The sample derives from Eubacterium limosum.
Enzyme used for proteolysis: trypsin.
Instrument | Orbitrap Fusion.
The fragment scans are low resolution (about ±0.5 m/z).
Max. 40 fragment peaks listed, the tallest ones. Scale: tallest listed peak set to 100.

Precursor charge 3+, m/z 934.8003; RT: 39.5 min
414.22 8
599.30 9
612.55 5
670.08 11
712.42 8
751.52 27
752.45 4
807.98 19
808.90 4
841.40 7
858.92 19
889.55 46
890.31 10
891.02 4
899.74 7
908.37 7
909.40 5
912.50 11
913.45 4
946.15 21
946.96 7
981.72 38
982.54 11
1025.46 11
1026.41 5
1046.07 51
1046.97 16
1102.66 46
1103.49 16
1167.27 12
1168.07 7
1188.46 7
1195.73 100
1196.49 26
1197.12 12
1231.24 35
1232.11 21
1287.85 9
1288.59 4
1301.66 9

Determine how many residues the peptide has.
A total of 26 residues.

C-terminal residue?
Lysine, K.

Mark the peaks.
414.22 = y4, 599.30 = b6, 612.55 = y12^2, 670.08 = y13^2, 712.42 = b7, 751.52 = y14^2, 807.98 = y15^2, 841.40 = b8, 858.92 = y24^3, 889.55 = y16^2, 912.50 = b9, 913.45 = b9 M+1, 946.15 = y17^2, 981.72 = y18^2, 1025.46 = b10, 1026.41 = b10 M+1, 1046.07 = y19^2, 1102.66 = y20^2, 1167.27 = y21^2, 1188.46 = b11, 1195.73 = y22^2, 1231.24 = y23^2, 1287.85 = y24^2, 1301.66 = b12

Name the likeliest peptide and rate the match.
LDLAGELEAIYLYDAHAQATDDPVAK (confidence 99%)